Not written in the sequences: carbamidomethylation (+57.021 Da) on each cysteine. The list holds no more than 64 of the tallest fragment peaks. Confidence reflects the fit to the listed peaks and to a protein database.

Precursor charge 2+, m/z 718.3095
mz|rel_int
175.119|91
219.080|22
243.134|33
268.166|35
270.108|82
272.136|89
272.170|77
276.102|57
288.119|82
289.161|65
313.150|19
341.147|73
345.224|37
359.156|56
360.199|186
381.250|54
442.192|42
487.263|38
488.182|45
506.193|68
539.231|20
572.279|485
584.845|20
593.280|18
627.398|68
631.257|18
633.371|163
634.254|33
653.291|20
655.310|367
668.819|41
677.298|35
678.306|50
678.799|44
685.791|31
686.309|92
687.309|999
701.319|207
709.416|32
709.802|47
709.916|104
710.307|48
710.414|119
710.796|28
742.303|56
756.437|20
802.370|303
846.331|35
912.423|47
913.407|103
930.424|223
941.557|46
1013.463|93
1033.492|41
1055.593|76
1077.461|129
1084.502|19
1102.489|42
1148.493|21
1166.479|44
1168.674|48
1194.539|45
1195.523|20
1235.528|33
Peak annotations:
- y1, 175.119
- y3, 289.161
- y4, 360.199
- y6, 572.279
- y7, 701.319
- y8, 802.370
- y9, 930.424
- y10, 1077.461
- y10^2+, 539.231
- y11, 1148.493
- b3, 288.119
- b4, 359.156
- b5, 506.193
- b6, 634.254
- y3-NH3, 272.136
- y9-H2O, 912.423
- y9-NH3, 913.407
- y10-CH4SO, 1013.463
- y11-CH4SO, 1084.502
- b3-H2O, 270.108
- b4-H2O, 341.147
- b5-CH4SO, 442.192
- b5-H2O, 488.182
- b8-H2O, 846.331
- parent-CH4SO^2+, 686.309
- parent-NH3^2+, 709.802
- int AM(ox), 219.080
- int M(ox)Q, 276.102
- parent-NH3^2+ 13C, 710.307
Sequence: ADTAM(ox)QTEPDAGGR
Probability correct: 99%
Molecular formula: C55H90N18O25S
Mass error: -0.1 ppm
Protein match: PDZ domain-containing protein 7 (PDZD7, Q9H5P4)
Protein positions: 366-379
Measured neutral mass: 1434.604 Da
Order not fixed by the main ion series: A1-T3, P9-D10

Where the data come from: This one is from Homo sapiens. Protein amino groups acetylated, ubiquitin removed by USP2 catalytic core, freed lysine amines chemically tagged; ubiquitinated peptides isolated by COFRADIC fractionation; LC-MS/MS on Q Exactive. Sample conditions: run type: fraction series; strain: Jurkat; material: cell lysate; extract: ubiquitinated peptides (COFRADIC enrichment); method: Q Exactive. Enzyme: trypsin. Fragmented using HCD.